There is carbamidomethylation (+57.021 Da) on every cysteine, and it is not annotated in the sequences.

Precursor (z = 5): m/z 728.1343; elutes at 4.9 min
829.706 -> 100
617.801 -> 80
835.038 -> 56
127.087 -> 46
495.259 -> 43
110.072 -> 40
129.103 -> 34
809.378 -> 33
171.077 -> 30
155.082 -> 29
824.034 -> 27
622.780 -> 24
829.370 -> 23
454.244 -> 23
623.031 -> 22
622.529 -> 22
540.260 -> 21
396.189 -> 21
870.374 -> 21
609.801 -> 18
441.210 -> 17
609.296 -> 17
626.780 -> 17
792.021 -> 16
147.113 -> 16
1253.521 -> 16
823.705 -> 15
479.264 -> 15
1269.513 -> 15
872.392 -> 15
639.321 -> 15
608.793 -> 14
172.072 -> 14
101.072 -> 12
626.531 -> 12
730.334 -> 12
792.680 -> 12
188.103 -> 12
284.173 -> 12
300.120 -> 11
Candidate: GPP(ox)GAVGSP(ox)GVNGAPGEAGRDGNP(ox)GNDGPP(ox)GRDGQP(ox)GHK
Posterior probability: 15%
Other contenders: GPP(ox)GAVGSP(ox)GVNGAP(ox)GEAGRDGNPGNDGPP(ox)GRDGQP(ox)GHK (15%); anything else (70%)
The peaks do not settle the modification site.
Assignments, taking the likeliest candidate:
* 829.706 = y25(3+)
* 617.801 = y12(2+)
* 127.087 = a2
* 495.259 = b6
* 110.072 = H immonium
* 129.103 = y1-H2O
* 809.378 = b10
* 171.077 = int P(ox)G
* 155.082 = b2
* 454.244 = y4
* 396.189 = b5
* 609.801 = y12-H2O(2+) 2nd isotope
* 441.210 = int P(ox)GVNG
* 609.296 = y12-H2O(2+) isotope
* 147.113 = y1
* 872.392 = y27(3+)
* 608.793 = y12-H2O(2+)
* 172.072 = int NG
* 101.072 = Q immonium
* 284.173 = y2

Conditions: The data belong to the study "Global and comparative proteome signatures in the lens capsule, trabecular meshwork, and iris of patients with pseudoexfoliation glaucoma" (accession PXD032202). The biological source of the sample is Homo sapiens. Recorded for this sample: clinical group: pseudoexfoliation glaucoma. Cleavage enzyme: trypsin. Mass spectrometer: Q Exactive. Fragmentation method: HCD.